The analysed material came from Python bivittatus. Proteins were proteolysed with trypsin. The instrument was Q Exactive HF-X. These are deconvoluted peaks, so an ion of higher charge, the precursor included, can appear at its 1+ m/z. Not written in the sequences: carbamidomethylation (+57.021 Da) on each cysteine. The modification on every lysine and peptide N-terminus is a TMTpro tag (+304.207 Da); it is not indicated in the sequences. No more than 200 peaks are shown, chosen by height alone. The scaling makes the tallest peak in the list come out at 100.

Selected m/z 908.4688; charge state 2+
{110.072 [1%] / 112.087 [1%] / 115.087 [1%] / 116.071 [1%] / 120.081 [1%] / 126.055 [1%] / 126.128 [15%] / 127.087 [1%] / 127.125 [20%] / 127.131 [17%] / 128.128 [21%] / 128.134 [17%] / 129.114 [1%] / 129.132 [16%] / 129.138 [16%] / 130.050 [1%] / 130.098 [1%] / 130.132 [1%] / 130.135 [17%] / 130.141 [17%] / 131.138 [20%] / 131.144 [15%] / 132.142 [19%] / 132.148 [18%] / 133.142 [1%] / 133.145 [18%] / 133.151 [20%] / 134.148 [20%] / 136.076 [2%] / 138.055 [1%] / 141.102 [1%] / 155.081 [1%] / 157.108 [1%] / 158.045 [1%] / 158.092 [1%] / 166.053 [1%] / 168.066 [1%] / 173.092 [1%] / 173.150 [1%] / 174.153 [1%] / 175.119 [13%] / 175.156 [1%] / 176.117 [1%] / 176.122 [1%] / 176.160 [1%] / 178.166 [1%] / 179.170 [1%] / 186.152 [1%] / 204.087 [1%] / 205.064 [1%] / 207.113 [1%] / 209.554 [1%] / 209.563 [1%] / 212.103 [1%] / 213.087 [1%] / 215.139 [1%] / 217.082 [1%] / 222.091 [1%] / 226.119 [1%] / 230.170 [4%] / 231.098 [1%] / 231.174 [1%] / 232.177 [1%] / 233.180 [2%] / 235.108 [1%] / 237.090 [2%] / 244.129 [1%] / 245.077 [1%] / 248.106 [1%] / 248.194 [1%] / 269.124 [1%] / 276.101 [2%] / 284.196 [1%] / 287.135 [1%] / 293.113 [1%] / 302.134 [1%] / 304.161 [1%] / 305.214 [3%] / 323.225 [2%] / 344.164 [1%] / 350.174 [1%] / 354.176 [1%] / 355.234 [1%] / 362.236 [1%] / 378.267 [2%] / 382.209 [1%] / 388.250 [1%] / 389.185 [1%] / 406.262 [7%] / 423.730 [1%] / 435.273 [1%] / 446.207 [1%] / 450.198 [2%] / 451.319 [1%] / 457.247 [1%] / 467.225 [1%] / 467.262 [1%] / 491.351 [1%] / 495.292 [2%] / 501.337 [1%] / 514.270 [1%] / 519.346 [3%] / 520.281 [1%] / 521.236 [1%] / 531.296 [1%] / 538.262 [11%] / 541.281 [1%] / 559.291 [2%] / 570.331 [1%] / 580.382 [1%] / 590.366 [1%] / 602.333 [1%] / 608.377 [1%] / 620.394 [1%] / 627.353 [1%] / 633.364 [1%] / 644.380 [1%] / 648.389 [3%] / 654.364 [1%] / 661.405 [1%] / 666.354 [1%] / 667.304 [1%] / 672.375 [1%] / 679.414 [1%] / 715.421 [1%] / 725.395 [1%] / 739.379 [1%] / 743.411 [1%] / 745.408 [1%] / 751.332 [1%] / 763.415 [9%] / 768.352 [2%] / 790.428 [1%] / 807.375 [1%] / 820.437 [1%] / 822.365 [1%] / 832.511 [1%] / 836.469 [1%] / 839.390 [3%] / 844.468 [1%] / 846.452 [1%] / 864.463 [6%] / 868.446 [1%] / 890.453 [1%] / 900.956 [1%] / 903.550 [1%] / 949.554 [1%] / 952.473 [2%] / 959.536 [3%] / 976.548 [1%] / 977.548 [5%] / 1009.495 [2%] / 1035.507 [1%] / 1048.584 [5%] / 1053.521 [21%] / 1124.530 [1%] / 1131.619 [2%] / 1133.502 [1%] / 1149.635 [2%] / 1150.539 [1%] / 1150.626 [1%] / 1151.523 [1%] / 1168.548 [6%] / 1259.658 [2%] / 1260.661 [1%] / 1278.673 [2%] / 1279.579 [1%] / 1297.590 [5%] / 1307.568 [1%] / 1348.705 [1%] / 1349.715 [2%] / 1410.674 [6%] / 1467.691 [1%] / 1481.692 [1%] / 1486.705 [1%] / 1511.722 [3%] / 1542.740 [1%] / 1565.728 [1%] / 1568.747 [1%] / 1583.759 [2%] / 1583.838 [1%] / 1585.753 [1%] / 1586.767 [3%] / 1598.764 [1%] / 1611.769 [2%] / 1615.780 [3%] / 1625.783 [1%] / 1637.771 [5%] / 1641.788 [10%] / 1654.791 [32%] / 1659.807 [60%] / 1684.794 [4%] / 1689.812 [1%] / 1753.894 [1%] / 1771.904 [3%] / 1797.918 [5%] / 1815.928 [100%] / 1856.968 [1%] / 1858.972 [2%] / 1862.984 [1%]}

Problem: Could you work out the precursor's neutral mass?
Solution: 1814.923 Da, found by subtracting 1.00728 from the m/z and multiplying the difference by 2.

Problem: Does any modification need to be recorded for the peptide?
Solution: The answer is no.

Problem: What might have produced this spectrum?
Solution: TLEDTLATEAYER [firm]

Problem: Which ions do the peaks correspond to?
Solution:
m/z 112.09: immonium R-NH3
m/z 126.13: reporter ion
m/z 127.13: reporter ion
m/z 127.13: reporter ion
m/z 128.13: reporter ion
m/z 128.13: reporter ion
m/z 129.11: immonium R
m/z 129.13: reporter ion
m/z 129.14: reporter ion
m/z 130.13: reporter ion
m/z 130.14: reporter ion
m/z 130.14: reporter ion
m/z 131.14: reporter ion
m/z 131.14: reporter ion
m/z 132.14: reporter ion
m/z 132.15: reporter ion
m/z 133.14: reporter ion
m/z 133.15: reporter ion
m/z 133.15: reporter ion
m/z 134.15: reporter ion
m/z 136.08: immonium Y
m/z 157.11: y1-H2O
m/z 158.09: y1-NH3
m/z 175.12: y1
m/z 176.12: y1+i
m/z 287.14: y2-NH3
m/z 302.13: ATE internal
m/z 304.16: y2
m/z 305.21: cleaved tag
m/z 378.27: a1
m/z 406.26: b1
m/z 450.20: y3-NH3
m/z 467.23: y3
m/z 491.35: a2
m/z 501.34: b2-H2O
m/z 519.35: b2
m/z 521.24: y4-NH3
m/z 538.26: y4
m/z 620.39: a3
m/z 648.39: b3
m/z 667.30: y5
m/z 745.41: b4-H2O
m/z 751.33: y6-NH3
m/z 763.42: b4
m/z 768.35: y6
m/z 822.37: y7-NH3
m/z 836.47: a5
m/z 839.39: y7
m/z 846.45: b5-H2O
m/z 864.46: b5
m/z 949.55: a6
m/z 952.47: y8
m/z 959.54: b6-H2O
m/z 977.55: b6
m/z 1035.51: y9-H2O
m/z 1048.58: b7
m/z 1053.52: y9
m/z 1131.62: b8-H2O
m/z 1149.64: b8
m/z 1150.54: y10-H2O
m/z 1151.52: y10-NH3
m/z 1168.55: y10
m/z 1278.67: b9
m/z 1279.58: y11-H2O
m/z 1297.59: y11
m/z 1349.72: b10
m/z 1410.67: y12
m/z 1815.93: precursor

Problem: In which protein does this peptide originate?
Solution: Serine/threonine-protein kinase MRCK alpha (CDC42BPA, A0A9F2QZI7), residues 226 to 238.

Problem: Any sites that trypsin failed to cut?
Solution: None.